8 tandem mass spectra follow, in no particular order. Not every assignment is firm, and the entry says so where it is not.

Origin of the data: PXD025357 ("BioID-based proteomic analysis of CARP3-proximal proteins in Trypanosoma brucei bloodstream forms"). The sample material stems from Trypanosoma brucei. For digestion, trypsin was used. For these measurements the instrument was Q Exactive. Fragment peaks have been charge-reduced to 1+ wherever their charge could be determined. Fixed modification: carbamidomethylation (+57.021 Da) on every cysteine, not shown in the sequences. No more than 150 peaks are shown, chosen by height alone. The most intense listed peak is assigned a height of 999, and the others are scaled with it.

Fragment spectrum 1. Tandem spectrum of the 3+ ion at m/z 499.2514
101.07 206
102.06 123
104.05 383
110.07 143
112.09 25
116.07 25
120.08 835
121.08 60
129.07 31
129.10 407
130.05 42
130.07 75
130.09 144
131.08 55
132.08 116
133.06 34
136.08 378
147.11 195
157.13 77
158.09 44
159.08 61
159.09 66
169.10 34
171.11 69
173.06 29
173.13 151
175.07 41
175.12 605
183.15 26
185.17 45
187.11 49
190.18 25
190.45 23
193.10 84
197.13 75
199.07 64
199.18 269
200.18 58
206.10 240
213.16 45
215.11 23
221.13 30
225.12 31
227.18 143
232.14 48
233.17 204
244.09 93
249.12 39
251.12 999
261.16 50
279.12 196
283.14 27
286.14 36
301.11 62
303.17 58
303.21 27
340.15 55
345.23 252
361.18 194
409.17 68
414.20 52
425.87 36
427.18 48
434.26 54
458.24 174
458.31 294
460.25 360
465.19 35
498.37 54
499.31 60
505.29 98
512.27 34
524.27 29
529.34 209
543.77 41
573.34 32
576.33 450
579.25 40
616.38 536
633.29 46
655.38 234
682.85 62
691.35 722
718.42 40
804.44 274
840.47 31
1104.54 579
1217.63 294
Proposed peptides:
* MFLGDQLDAAMKR [99%]
Explained intensity: 52%
Order not shown by the fragments: D5-Q6
Fragment annotation:
* 101.07 = Imm-Q
* 104.05 = Imm-M
* 112.09 = Imm-R-NH3
* 120.08 = Imm-F
* 121.08 = Imm-F 13C
* 158.09 = y1-NH3
* 171.11 = internal-LG
* 173.06 = internal-GD
* 175.12 = y1
* 233.17 = internal-FL-CO
* 244.09 = internal-DQ
* 251.12 = a2
* 261.16 = internal-FL
* 279.12 = b2
* 286.14 = internal-LGD
* 301.11 = internal-GDQ
* 303.21 = y2
* 414.20 = internal-LGDQ
* 434.26 = y3
* 458.24 = y8-NH3(2+)
* 505.29 = y4
* 524.27 = y9(2+)
* 543.77 = y10-H2O(2+)
* 576.33 = y5
* 682.85 = y12(2+)
* 691.35 = y6
* 804.44 = y7
* 1104.54 = y10
* 1217.63 = y11

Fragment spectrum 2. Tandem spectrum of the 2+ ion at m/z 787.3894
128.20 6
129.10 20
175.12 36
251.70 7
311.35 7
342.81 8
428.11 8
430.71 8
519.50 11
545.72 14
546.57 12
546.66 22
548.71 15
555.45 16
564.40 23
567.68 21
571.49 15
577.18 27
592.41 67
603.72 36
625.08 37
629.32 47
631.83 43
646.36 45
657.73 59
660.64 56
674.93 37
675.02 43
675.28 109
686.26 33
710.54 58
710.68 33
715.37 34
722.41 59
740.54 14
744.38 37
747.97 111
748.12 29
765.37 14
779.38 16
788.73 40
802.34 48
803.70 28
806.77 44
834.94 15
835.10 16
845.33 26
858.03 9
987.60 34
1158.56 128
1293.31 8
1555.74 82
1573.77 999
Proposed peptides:
* KTADALDDFHRER [90%]
Explained intensity: 45%
Order not shown by the fragments: K1-D4, A5-D7, F9-E12
Fragment annotation:
* 175.12 = y1
* 715.37 = b7
* 744.38 = y5
* 1158.56 = y9
* 1573.77 = precursor

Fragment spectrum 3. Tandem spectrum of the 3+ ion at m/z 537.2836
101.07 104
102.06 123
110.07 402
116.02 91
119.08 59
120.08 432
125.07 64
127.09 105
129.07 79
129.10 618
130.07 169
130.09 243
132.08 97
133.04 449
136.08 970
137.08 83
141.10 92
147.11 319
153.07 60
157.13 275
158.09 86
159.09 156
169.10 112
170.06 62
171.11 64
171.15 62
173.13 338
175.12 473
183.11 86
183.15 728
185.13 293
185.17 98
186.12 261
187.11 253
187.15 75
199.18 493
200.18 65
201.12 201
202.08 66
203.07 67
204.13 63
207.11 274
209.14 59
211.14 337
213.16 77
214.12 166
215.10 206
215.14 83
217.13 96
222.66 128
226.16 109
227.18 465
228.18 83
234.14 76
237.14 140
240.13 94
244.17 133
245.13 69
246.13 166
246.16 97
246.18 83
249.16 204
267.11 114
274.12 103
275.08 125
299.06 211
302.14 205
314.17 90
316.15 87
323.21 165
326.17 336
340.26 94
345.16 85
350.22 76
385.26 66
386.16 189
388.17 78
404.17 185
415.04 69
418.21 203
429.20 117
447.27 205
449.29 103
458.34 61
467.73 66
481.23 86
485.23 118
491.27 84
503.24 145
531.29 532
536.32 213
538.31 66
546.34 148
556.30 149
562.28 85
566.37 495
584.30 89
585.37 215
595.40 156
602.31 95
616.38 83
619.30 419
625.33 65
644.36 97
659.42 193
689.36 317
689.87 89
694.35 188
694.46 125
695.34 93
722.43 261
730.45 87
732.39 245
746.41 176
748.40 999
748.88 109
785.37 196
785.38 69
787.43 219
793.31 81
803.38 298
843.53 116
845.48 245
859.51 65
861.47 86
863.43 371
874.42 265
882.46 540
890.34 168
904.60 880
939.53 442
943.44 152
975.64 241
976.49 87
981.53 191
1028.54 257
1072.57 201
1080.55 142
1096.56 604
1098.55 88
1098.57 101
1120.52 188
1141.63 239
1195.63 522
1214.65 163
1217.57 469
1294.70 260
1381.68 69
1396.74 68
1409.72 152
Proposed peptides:
* ISDVVDVCHSLLRP [99%]
Explained intensity: 15%
Order not shown by the fragments: S10-L11, L12-P14
Fragment annotation:
* 110.07 = Imm-H
* 133.04 = Imm-C(cam)
* 173.13 = a2
* 183.11 = b2-H2O
* 201.12 = b2
* 316.15 = b3
* 385.26 = y3
* 491.27 = y8(2+)
* 585.37 = y5
* 722.43 = y6
* 748.88 = y13(2+)
* 882.46 = y7
* 981.53 = y8
* 1096.56 = y9
* 1195.63 = y10
* 1294.70 = y11
* 1409.72 = y12

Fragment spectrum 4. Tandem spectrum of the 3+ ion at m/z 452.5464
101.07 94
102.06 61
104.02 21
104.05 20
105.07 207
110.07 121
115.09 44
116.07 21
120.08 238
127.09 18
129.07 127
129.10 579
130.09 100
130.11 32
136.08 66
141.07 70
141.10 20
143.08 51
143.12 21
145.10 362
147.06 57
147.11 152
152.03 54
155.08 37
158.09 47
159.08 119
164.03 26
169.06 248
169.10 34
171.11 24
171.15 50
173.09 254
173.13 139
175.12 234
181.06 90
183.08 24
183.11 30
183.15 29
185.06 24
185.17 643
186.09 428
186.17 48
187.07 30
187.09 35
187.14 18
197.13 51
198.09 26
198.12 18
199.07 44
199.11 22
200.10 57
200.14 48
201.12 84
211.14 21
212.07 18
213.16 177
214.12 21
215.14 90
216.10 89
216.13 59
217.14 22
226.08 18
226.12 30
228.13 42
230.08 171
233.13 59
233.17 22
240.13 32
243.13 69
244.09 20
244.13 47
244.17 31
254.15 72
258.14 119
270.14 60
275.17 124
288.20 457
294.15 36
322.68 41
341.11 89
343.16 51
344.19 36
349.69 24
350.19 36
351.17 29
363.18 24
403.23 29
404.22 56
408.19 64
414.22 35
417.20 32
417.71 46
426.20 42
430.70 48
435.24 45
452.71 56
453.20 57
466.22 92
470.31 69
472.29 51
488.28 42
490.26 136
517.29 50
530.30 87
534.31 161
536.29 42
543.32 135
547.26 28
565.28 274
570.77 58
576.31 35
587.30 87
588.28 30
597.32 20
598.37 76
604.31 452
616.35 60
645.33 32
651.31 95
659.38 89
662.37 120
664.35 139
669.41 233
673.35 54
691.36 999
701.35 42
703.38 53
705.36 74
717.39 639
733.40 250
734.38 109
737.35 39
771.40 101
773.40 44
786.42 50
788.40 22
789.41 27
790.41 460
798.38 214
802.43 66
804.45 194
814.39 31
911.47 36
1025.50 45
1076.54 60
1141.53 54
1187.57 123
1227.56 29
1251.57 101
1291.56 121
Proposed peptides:
* SQDNLFDKNM(ox)K [90%]
Explained intensity: 16%
Order not shown by the fragments: S1-Q2
Fragment annotation:
* 101.07 = Imm-Q
* 104.05 = Imm-M
* 120.08 = Imm-F
* 129.10 = y1-H2O
* 130.09 = y1-NH3
* 130.11 = y1-H2O 13C
* 147.11 = y1
* 198.09 = b2-H2O
* 199.07 = b2-NH3
* 216.10 = b2
* 294.15 = y2
* 344.19 = y3-CH4SO
* 408.19 = y3
* 466.22 = b8-NH3(2+)
* 472.29 = y4-CH4SO
* 536.29 = y4
* 570.77 = y9(2+)
* 651.31 = y5
* 734.38 = y6-CH4SO
* 798.38 = y6
* 911.47 = y7
* 1025.50 = y8
* 1076.54 = y9-CH4SO
* 1251.57 = y10-NH3

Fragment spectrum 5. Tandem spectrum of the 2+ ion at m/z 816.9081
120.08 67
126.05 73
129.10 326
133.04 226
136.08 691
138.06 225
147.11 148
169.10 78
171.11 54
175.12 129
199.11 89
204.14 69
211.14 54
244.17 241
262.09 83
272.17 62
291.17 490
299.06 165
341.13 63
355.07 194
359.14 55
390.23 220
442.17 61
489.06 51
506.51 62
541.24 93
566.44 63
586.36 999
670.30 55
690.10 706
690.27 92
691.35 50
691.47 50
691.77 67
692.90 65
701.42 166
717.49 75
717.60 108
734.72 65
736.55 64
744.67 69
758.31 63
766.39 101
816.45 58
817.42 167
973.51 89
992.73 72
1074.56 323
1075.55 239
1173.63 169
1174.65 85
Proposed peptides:
* KAYFEGGYMSVVPGK [60%]
* something unlisted [40%]
Fragment annotation:
* 120.08 = Imm-F
* 129.10 = y1-H2O
* 136.08 = Imm-Y
* 147.11 = y1
* 204.14 = y2
* 586.36 = y6

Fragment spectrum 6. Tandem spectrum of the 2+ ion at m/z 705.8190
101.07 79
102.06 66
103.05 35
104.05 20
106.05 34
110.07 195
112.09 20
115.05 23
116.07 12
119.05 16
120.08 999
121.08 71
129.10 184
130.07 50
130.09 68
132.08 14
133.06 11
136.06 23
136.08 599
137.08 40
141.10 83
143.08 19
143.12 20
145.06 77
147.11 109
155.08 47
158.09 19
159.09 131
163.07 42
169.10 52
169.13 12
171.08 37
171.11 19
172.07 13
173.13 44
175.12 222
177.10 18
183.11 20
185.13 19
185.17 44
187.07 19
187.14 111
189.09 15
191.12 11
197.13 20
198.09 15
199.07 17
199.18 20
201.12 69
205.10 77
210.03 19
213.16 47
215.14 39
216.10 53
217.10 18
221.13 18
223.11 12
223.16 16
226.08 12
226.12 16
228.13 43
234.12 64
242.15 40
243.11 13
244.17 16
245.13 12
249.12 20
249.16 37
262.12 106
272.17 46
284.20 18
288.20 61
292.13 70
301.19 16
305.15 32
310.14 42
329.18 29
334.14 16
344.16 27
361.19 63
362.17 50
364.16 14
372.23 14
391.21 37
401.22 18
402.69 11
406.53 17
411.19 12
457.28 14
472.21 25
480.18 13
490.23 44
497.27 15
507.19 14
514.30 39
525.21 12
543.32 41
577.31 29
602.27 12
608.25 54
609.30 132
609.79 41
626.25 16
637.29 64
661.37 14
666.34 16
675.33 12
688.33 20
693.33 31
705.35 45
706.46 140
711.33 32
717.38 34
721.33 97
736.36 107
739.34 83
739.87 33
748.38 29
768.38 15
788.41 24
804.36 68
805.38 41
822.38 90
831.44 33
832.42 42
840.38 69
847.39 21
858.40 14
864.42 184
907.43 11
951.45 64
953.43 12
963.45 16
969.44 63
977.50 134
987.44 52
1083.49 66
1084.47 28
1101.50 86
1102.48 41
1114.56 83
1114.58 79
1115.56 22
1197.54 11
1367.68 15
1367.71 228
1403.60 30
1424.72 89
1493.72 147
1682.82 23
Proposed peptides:
* ESGNHTLTFNFGS [99%]
Explained intensity: 28%
Order not shown by the fragments: E1-H5
Fragment annotation:
* 102.06 = a1
* 106.05 = y1
* 110.07 = Imm-H
* 120.08 = Imm-F
* 121.08 = Imm-F 13C
* 145.06 = y2-H2O
* 163.07 = y2
* 189.09 = a2
* 199.07 = b2-H2O
* 292.13 = y3-H2O
* 310.14 = y3
* 507.19 = b5-H2O
* 525.21 = b5
* 608.25 = b6-H2O
* 626.25 = b6
* 721.33 = b7-H2O
* 739.34 = b7
* 822.38 = b8-H2O
* 840.38 = b8
* 969.44 = b9-H2O
* 987.44 = b9
* 1083.49 = b10-H2O
* 1084.47 = b10-NH3
* 1101.50 = b10

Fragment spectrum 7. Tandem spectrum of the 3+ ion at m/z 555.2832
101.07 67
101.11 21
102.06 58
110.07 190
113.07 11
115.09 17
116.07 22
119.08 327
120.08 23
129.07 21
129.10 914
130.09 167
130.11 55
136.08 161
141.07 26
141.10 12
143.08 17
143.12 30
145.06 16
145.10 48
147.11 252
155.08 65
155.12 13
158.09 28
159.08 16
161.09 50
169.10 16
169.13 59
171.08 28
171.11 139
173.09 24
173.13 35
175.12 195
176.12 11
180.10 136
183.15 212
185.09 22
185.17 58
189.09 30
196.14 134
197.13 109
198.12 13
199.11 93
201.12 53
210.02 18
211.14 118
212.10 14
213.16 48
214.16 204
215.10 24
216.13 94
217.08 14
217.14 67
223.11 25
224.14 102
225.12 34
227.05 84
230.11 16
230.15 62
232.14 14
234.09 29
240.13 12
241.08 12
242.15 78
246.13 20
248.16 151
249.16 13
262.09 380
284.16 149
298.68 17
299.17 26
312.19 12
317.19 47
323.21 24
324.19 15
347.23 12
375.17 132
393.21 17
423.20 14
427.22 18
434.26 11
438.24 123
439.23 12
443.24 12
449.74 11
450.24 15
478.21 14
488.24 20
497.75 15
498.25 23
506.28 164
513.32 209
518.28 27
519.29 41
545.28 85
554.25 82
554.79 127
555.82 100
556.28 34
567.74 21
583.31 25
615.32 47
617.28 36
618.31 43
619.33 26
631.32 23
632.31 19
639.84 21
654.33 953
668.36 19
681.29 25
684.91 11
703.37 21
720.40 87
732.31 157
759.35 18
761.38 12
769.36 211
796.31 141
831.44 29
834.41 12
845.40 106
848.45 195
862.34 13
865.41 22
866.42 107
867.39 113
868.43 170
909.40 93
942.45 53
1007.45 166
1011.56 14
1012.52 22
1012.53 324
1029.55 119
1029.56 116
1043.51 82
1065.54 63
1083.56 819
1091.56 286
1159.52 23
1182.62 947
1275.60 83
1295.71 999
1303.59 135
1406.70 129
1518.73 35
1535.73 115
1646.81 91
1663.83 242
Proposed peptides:
* KETEMNDRDALITK [70%]
* something unlisted [30%]
Fragment annotation:
* 101.11 = a1
* 102.06 = Imm-E
* 116.07 = y2-NH3(2+)
* 129.10 = y1-H2O
* 130.09 = y1-NH3
* 130.11 = y1-H2O 13C
* 147.11 = y1
* 180.10 = b3(2+)
* 230.15 = a2
* 240.13 = b2-H2O
* 248.16 = y2
* 1275.60 = a11
* 1303.59 = b11
* 1406.70 = y12
* 1518.73 = y13-NH3
* 1535.73 = y13
* 1663.83 = precursor

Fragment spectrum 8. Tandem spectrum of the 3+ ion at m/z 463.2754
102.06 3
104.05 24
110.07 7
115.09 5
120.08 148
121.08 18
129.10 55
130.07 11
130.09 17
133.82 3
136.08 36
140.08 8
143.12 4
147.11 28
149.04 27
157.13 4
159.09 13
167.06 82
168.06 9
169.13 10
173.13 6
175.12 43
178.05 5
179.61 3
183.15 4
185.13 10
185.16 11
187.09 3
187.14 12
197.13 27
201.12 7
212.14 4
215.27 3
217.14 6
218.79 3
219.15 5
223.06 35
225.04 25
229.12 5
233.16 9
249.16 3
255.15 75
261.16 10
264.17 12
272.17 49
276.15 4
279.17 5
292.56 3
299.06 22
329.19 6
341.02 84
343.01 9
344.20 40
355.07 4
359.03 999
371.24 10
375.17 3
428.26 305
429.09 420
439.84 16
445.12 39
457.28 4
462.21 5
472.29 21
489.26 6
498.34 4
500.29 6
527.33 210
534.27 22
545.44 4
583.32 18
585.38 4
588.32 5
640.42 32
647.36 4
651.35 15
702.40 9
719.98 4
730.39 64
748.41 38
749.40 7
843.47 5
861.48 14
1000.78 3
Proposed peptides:
* EFKPVFIVGVPR [90%]
Explained intensity: 33%
Order not shown by the fragments: E1-F6
Fragment annotation:
* 102.06 = a1
* 120.08 = Imm-F
* 121.08 = Imm-F 13C
* 175.12 = y1
* 255.15 = y2-NH3
* 264.17 = y5(2+)
* 272.17 = y2
* 344.20 = internal-PVF
* 371.24 = y3
* 428.26 = y4
* 457.28 = precursor-H2O(3+)
* 472.29 = internal-FKPV
* 500.29 = b9-H2O(2+)
* 527.33 = y5
* 583.32 = b5-H2O
* 640.42 = y6
* 730.39 = b6-H2O
* 748.41 = b6
* 861.48 = b7